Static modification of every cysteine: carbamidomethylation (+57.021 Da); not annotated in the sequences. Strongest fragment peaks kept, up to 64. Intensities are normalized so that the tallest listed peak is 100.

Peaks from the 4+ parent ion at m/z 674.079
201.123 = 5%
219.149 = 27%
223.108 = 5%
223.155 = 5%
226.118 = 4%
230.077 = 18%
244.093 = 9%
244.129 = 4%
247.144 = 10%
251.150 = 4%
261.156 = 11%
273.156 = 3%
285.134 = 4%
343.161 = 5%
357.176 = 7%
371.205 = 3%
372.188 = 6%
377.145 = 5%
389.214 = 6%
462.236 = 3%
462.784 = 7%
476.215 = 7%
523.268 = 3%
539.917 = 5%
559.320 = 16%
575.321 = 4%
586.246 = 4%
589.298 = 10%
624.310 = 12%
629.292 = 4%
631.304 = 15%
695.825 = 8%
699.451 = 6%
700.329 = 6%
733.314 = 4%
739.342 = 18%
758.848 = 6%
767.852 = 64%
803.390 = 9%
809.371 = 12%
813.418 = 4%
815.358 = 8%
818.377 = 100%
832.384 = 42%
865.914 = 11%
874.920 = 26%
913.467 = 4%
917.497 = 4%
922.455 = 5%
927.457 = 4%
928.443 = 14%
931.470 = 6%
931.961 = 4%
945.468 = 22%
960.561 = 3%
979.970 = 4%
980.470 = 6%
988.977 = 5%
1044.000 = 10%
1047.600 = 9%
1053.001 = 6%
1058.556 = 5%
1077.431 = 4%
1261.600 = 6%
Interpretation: VFN[Deamidated]NIGADLLTGSESENKEDGLQNK
How sure: 0.55
Other candidates: VFNN[Deamidated]IGADLLTGSESENKEDGLQNK 0.45
Protein: SCY1-like protein 2 (SCYL2, Q6P3W7) | Residues: 648-672 | Species: Homo sapiens
Annotation (first sequence): {"a2": 219.149, "N[Deamidated]N internal": 230.077, "EN internal": 244.093, "y2-NH3": 244.129, "b2": 247.144, "y2": 261.156, "N[Deamidated]NI internal": 343.161, "IGAD internal": 357.176, "y3-H2O": 371.205, "y3-NH3": 372.188, "FN[Deamidated]N internal": 377.145, "y3": 389.214, "b4": 476.215, "y9++": 523.268, "y5": 559.320, "b5": 589.298, "b6-NH3": 629.292, "y11++": 631.304, "y12++": 695.825, "b7-NH3": 700.329, "y13++": 739.342, "y14-H2O++": 758.848, "y14++": 767.852, "y7": 803.390, "y15-H2O++": 809.371, "b8-NH3": 815.358, "y15++": 818.377, "b8": 832.384, "y16-H2O++": 865.914, "y16++": 874.920, "y8-H2O": 913.467, "y17-H2O++": 922.455, "b9-H2O": 927.457, "b9-NH3": 928.443, "b9": 945.468, "y18-H2O++": 979.970, "y18-NH3++": 980.470, "y18++": 988.977, "y20-H2O++": 1044.000, "y20++": 1053.001, "b10": 1058.556, "y11": 1261.600}

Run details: Organism: Homo sapiens. Sample details: strain: A549; material: cells; treatment: TNF-alpha; extract: FLAG-TNF receptor complex pull-down, in-gel digestion; method: SILAC labelling; fraction: 3. The proteins were cleaved with trypsin. Fragmented using HCD.